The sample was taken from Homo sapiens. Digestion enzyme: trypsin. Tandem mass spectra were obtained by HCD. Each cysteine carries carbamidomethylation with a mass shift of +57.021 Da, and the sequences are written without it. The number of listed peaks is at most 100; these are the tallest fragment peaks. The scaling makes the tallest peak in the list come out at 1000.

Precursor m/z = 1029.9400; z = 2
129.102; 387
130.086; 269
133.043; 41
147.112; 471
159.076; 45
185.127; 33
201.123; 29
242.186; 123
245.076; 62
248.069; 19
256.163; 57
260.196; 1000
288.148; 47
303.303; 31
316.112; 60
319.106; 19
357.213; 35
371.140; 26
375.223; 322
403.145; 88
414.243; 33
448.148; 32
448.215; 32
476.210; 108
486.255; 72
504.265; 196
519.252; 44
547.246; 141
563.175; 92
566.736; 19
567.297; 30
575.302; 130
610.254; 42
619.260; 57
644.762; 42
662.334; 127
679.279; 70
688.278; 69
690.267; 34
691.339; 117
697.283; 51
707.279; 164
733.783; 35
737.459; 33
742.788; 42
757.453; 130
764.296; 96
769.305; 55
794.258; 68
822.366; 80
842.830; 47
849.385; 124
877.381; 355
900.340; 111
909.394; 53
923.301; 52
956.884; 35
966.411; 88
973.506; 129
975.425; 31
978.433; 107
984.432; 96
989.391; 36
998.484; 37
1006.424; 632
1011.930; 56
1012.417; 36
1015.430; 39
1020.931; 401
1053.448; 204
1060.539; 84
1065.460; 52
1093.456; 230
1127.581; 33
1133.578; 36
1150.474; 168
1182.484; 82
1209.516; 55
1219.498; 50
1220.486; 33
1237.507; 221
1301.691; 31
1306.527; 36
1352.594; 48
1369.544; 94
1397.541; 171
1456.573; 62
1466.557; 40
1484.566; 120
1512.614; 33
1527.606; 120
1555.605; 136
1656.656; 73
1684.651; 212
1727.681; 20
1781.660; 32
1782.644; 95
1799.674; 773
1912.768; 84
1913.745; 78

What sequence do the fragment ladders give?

Precursor record: m/z 1029.9400 | charge 2+ | neutral mass 2057.865 Da.

Reading from the C-terminal end, the y series starts at water plus a proton (19.018):
y1 147.112: +128.094 = K
y2 260.196: +113.084 = L/I
y3 375.223: +115.027 = D
y4 504.265: +129.042 = E
y5 575.302: +71.037 = A
y6 662.334: +87.032 = S
y7 822.366: +160.032 = C(+57.02)
y8 909.394: +87.028 = S
y9 966.411: +57.017 = G
y10 1053.448: +87.037 = S
y11 1182.484: +129.036 = E
y13 1352.594: +170.110 = possibly A + V, or G + L/I
y14 1512.614: +160.020 = C(+57.02)
Whole peptide (MH+) minus the last y ion: 546.26 = a gap, not read here

b ions, from the N-terminus, starting at a proton (1.007):
b2 288.148: +287.141 = possibly M + R, or T + W
b4 476.210: +188.062 = possibly G + M, or S + T
b5 547.246: +71.036 = A
b6 707.279: +160.033 = C(+57.02)
b7 764.296: +57.017 = G
b8 877.381: +113.085 = L/I
b9 1006.424: +129.043 = E
b10 1093.456: +87.032 = S
b11 1150.474: +57.018 = G
b12 1237.507: +87.033 = S
b13 1397.541: +160.034 = C(+57.02)
b14 1484.566: +87.025 = S
b15 1555.605: +71.039 = A
b16 1684.651: +129.046 = E
b17 1799.674: +115.023 = D
b18 1912.768: +113.094 = L/I
The last b ion falls 128.09 short of MH+ minus water, which corresponds to K

Putting the steps together: [287.141][188.062]ACGLESGSCSAEDLK. This is not a full sequence. Read L as L or I.

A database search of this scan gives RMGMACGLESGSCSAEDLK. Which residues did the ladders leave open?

- RM: calculated 287.142, observed 287.141
- GM: calculated 188.062, observed 188.062
Total: 2057.864 Da calculated, 2057.865 Da from the precursor.

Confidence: secure, 99%
Assignments:
* 147.112 = y1 +K
* 260.196 = y2 +L
* 375.223 = y3 +D
* 504.265 = y4 +E
* 575.302 = y5 +A
* 662.334 = y6 +S
* 822.366 = y7 +C
* 909.394 = y8 +S
* 966.411 = y9 +G
* 1053.448 = y10 +S
* 1182.484 = y11 +E
* 1352.594 = y13 +GL
* 1512.614 = y14 +C
* 288.148 = b2 +RM
* 476.210 = b4 +GM
* 547.246 = b5 +A
* 707.279 = b6 +C
* 764.296 = b7 +G
* 877.381 = b8 +L
* 1006.424 = b9 +E
* 1093.456 = b10 +S
* 1150.474 = b11 +G
* 1237.507 = b12 +S
* 619.260 = b12 2+
* 1397.541 = b13 +C
* 1484.566 = b14 +S
* 742.788 = b14 2+
* 1555.605 = b15 +A
* 1684.651 = b16 +E
* 842.830 = b16 2+
* 1799.674 = b17 +D
* 900.340 = b17 2+
* 1912.768 = b18 +L
* 956.884 = b18 2+
* 129.102 = y1-H2O
* 130.086 = y1-NH3
* 242.186 = y2-H2O
* 357.213 = y3-H2O
* 486.255 = y4-H2O
* 989.391 = b9-NH3
* 566.736 = b11-H2O 2+
* 1219.498 = b12-H2O
* 1220.486 = b12-NH3
* 610.254 = b12-H2O 2+
* 690.267 = b13-H2O 2+
* 1466.557 = b14-H2O
* 733.783 = b14-H2O 2+
* 769.305 = b15-H2O 2+
* 1781.660 = b17-H2O
* 1782.644 = b17-NH3
* 448.215 = a4
* 519.252 = a5
* 679.279 = a6
* 849.385 = a8
* 978.433 = a9
* 1065.460 = a10
* 1209.516 = a12
* 1369.544 = a13
* 1456.573 = a14
* 1527.606 = a15
* 1656.656 = a16
* 1020.931 = precursor-H2O 2+
* 159.076 = int(SA)
* 245.076 = int(ED)
* 248.069 = int(SC)
* 316.112 = int(AED)
* 319.106 = int(CSA)
* 403.145 = int(SAED)
* 448.148 = int(CSAE)
* 133.043 = C(cam) immonium